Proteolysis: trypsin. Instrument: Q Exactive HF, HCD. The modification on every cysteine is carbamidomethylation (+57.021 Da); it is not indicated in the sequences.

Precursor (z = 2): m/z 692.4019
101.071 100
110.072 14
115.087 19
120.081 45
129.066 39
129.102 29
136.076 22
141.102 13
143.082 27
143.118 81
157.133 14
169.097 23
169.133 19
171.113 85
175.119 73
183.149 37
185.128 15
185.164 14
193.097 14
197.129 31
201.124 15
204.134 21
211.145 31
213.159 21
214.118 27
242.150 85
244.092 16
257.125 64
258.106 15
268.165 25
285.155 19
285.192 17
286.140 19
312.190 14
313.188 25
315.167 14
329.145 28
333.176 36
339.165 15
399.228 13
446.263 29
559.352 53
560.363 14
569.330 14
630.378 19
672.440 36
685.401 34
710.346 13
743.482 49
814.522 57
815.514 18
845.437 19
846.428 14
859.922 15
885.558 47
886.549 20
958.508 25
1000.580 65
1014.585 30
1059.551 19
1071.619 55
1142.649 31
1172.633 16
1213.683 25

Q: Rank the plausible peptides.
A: AVAAADAAALSLALR
Posterior probability: 99%

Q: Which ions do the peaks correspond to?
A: 175.119 y1, 559.352 y5, 672.440 y6, 743.482 y7, 814.522 y8, 885.558 y9, 1000.580 y10, 1071.619 y11, 1142.649 y12, 1213.683 y13, 171.113 b2, 242.150 b3, 313.188 b4, 143.118 a2, 285.192 a4, 214.118 internal-AAA, 258.106 internal-AAD, 329.145 internal-AAAD

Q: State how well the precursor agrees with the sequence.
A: The deviation from the calculated m/z of 692.4014 is +0.8 ppm.

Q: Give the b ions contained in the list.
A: b2, b3 and b4.

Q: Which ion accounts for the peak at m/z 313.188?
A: At m/z 313.188: b4, corresponding to the first 4 residues (AVAA), charge 1+.